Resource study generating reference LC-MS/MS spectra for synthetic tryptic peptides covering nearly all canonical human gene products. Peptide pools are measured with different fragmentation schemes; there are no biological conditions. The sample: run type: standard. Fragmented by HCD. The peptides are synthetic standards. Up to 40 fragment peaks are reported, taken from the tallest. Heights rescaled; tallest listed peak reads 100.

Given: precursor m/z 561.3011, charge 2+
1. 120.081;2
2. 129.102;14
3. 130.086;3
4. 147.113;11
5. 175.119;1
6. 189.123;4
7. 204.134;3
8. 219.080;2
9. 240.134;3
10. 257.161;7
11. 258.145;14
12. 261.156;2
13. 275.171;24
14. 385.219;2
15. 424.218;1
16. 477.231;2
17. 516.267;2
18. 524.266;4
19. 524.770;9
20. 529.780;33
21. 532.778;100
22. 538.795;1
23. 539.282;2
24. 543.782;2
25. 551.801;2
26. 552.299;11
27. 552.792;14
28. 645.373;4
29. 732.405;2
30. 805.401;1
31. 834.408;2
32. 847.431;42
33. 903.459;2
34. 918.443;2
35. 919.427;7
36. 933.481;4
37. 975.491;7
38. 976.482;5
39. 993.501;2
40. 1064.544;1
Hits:
#1 IRDFLSDQK (prob. 99%)
Chemical formula: C49H80N14O16
Calculated monoisotopic mass: 1120.5877 Da
Precursor mass error: -0.0 ppm
Bond coverage: 5 of 8
Residues the ladder does not order: I1-D3, F4-L5
Identified fragments:
1. 120.081;2 = immonium F
2. 129.102;14 = y(1)-H2O
3. 130.086;3 = y(1)-NH3
4. 147.113;11 = y(1)
5. 175.119;1 = ?
6. 189.123;4 = ?
7. 204.134;3 = ?
8. 219.080;2 = ?
9. 240.134;3 = ?
10. 257.161;7 = y(2)-H2O
11. 258.145;14 = y(2)-NH3
12. 261.156;2 = ?
13. 275.171;24 = y(2)
14. 385.219;2 = b(3)
15. 424.218;1 = b(7)^2+
16. 477.231;2 = y(4)
17. 516.267;2 = ?
18. 524.266;4 = ?
19. 524.770;9 = ?
20. 529.780;33 = ?
21. 532.778;100 = ?
22. 538.795;1 = ?
23. 539.282;2 = ?
24. 543.782;2 = ?
25. 551.801;2 = ?
26. 552.299;11 = p-H2O^2+
27. 552.792;14 = p-NH3^2+
28. 645.373;4 = b(5)
29. 732.405;2 = b(6)
30. 805.401;1 = ?
31. 834.408;2 = ?
32. 847.431;42 = b(7)
33. 903.459;2 = ?
34. 918.443;2 = ?
35. 919.427;7 = ?
36. 933.481;4 = ?
37. 975.491;7 = b(8)
38. 976.482;5 = ?
39. 993.501;2 = ?
40. 1064.544;1 = ?